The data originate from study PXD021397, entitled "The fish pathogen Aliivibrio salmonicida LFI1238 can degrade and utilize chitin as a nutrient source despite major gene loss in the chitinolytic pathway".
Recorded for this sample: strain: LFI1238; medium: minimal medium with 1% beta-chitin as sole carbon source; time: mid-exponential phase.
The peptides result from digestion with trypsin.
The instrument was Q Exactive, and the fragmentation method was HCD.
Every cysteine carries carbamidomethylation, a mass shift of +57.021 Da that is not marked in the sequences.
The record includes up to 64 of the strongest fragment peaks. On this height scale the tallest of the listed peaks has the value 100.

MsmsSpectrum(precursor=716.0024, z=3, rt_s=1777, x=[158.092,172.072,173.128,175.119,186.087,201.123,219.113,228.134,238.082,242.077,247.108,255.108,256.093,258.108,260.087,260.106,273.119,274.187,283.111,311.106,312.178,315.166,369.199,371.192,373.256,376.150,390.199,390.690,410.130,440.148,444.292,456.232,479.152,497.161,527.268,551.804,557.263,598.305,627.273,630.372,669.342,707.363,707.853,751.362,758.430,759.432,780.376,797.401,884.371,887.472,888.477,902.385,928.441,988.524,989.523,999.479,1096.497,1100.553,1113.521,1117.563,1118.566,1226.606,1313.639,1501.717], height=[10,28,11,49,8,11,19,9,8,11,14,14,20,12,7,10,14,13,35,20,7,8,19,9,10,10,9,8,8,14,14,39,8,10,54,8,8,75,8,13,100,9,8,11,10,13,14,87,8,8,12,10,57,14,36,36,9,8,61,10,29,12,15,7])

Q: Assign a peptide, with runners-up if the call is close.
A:
- NGTDGSLSTSINAMQAAASGHR (confident, 99%)

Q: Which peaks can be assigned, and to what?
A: y1+ = 175.12 | y2+ = 312.18 | y3+ = 369.20 | y4+ = 456.23 | y5+ = 527.27 | y6+ = 598.31 | y7+ = 669.34 | y8+ = 797.40 | y9+ = 928.44 | y10+ = 999.48 | y11+ = 1113.52 | y11++ = 557.26 | y12+ = 1226.61 | y13+ = 1313.64 | y14++ = 707.85 | y15+ = 1501.72 | y15++ = 751.36 | b2+ = 172.07 | b3+ = 273.12 | y1-NH3+ = 158.09 | y8-NH3+ = 780.38 | y8-H2O++ = 390.20 | y8-NH3++ = 390.69 | y11-NH3+ = 1096.50 | b3-H2O+ = 255.11 | b3-NH3+ = 256.09 | b7-H2O+ = 627.27 | b10-H2O+ = 902.39 | int SL-CO = 173.13 | int NA = 186.09 | int SL = 201.12 | int IN = 228.13 | int DGS-H2O = 242.08 | int DGS = 260.09 | int MQ = 260.11 | int SIN = 315.17